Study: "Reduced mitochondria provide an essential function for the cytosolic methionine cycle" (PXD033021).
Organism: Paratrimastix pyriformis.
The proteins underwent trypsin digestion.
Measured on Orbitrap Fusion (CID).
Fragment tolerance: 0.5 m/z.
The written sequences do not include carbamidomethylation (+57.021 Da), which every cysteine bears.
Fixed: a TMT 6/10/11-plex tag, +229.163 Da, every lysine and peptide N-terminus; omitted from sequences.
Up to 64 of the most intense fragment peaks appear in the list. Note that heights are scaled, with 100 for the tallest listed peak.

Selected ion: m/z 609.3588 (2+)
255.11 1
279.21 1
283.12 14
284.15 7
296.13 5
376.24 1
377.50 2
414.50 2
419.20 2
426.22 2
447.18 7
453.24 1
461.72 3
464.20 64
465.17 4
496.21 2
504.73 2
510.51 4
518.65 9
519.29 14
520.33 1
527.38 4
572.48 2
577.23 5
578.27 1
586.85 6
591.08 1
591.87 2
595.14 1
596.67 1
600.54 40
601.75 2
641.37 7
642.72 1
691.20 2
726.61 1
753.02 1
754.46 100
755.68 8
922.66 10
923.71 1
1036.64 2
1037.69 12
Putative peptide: ALLNLPANY [firm]
Calculated mass: 1216.7019 Da; Explained intensity: 70%; Bond coverage: 5 of 8; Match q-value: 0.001; From protein: Phosphoserine aminotransferase (PAPYR_1542, A0ABQ8URU9); Protein positions: 63-71; Order not shown by the fragments: A1-L3, P6-A7
Marked peaks:
  296.13 y2
  464.20 y4
  577.23 y5
  527.38 b3
  641.37 b4
  754.46 b5
  922.66 b7
  1036.64 b8
  447.18 y4-NH3
  600.54 precursor-H2O^2+
  465.17 y4 M+1
  578.27 y5 M+1
  923.71 b7 M+1